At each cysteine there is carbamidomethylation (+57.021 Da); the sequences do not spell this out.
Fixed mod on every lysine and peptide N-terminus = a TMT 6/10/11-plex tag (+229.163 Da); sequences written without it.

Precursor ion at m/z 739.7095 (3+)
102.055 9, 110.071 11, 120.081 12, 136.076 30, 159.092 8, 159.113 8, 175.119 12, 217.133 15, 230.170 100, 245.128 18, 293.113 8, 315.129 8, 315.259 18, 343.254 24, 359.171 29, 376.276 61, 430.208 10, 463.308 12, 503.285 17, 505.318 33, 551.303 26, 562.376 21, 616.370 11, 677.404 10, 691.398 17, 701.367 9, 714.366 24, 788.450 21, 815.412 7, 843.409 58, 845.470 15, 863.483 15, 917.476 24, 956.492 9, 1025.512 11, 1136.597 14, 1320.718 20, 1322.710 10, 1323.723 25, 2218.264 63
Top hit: ASYYEISVDDGPWEK (prob. 0.99)
PTMs: only the fixed ones; Precursor error: +1.1 ppm; Bonds covered: 9 of 14; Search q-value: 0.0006; Taxon: Homo sapiens; Precursor neutral mass: 2216.107 Da; Order not fixed by the main ion series: A1-Y3, S7-D10
Fragment annotation:
* 102.055 = Imm-E
* 136.076 = Imm-Y
* 159.092 = Imm-W
* 230.170 = intact tag
* 376.276 = y1
* 505.318 = y2
* 551.303 = b3
* 691.398 = y3
* 714.366 = b4
* 788.450 = y4
* 815.412 = a5
* 843.409 = b5
* 845.470 = y5
* 956.492 = b6
* 1025.512 = b7-H2O

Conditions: Species of origin: Homo sapiens. The sample: material: esophageal biopsy; multiplexed: Barrett's esophagus, paired adjacent normal and non-Barrett's control biopsies. The proteins were cleaved with trypsin. Measured on Q Exactive HF-X. These are deconvoluted peaks, so an ion of higher charge, the precursor included, can appear at its 1+ m/z.